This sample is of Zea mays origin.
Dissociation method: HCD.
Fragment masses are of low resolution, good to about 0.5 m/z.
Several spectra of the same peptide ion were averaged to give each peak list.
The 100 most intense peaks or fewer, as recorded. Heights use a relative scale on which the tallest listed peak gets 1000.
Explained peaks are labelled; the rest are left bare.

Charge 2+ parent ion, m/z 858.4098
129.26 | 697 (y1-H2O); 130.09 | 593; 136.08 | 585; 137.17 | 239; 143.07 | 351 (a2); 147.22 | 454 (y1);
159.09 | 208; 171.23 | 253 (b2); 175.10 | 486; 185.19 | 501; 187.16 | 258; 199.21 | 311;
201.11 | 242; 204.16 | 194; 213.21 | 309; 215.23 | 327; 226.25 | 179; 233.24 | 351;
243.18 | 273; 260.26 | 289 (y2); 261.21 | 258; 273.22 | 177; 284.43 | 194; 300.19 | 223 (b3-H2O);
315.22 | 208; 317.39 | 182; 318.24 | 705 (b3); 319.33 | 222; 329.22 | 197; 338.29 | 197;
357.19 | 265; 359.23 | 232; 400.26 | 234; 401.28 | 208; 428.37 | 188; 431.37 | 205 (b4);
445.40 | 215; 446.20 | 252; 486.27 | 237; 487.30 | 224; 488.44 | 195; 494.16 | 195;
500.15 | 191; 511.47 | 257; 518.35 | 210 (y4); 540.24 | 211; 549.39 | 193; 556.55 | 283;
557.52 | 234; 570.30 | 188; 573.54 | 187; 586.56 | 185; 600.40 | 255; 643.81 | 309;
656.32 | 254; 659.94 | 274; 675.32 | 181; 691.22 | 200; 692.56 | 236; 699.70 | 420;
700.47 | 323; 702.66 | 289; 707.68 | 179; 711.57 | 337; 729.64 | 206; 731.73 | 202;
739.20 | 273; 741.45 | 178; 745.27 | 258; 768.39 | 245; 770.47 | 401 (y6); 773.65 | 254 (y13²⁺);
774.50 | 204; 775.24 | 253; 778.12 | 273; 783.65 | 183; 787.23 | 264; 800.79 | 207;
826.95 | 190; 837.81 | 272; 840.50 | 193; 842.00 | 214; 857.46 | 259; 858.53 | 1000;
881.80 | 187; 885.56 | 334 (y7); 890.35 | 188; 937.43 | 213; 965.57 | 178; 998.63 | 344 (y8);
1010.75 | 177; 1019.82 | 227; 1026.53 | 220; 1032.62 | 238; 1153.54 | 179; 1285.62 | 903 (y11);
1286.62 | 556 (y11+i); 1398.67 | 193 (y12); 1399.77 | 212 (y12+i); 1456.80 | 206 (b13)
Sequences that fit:
- GLFLGDDLDHDEEIK	99%
Modifications: none | Order not fixed by the main ion series: G1-L2, G5-D7, H10-D11